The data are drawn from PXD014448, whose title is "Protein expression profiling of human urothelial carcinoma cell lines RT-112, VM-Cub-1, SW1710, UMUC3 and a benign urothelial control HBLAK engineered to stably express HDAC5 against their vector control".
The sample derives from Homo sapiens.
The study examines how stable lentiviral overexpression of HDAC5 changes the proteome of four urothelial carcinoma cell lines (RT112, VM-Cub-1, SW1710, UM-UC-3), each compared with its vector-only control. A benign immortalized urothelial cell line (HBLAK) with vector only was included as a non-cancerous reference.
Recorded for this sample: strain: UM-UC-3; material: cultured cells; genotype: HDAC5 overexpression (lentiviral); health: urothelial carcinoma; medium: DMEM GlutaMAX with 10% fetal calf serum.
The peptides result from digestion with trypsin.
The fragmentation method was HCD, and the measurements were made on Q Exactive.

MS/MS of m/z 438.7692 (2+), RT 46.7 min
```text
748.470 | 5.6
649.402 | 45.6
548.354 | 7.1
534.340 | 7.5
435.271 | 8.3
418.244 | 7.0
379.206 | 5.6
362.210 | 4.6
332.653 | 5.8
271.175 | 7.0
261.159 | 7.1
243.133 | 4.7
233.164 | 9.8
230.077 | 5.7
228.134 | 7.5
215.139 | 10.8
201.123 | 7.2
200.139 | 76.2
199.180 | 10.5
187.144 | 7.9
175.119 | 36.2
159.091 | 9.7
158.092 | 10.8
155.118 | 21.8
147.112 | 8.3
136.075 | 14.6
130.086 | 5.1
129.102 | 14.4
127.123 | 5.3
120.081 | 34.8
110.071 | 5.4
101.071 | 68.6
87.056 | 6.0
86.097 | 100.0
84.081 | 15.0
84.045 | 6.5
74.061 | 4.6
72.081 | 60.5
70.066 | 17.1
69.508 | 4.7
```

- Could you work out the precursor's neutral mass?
  Taking the proton mass 1.00728 off the m/z and then multiplying by 2 gives 875.524 Da.

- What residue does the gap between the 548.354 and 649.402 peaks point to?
  The distance between the peaks is 101.048, which fits the residue mass of threonine (T), 101.048.

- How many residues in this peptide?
  7 residues in total.

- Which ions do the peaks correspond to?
  - immonium V, 72.081
- immonium T, 74.061
- immonium L/I, 86.097
- a(1), 101.071
- immonium F, 120.081
- y(1)-NH3, 158.092
- y(1), 175.119
- TI-CO internal, 187.144
- a(2), 200.139
- VT internal, 201.123
- TI internal, 215.139
- b(2), 228.134
- IF-CO internal, 233.164
- IF internal, 261.159
- y(2)-NH3, 271.175
- TIF internal, 362.210
- y(3)-NH3, 418.244
- y(3), 435.271
- y(4), 548.354
- y(5), 649.402
- y(6), 748.470

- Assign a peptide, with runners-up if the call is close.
  1. (cam)-AVTIFIR 85%

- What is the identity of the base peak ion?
  That's immonium L/I at m/z 86.097, in other words the immonium ion of leucine or isoleucine.

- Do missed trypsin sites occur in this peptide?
  None were missed.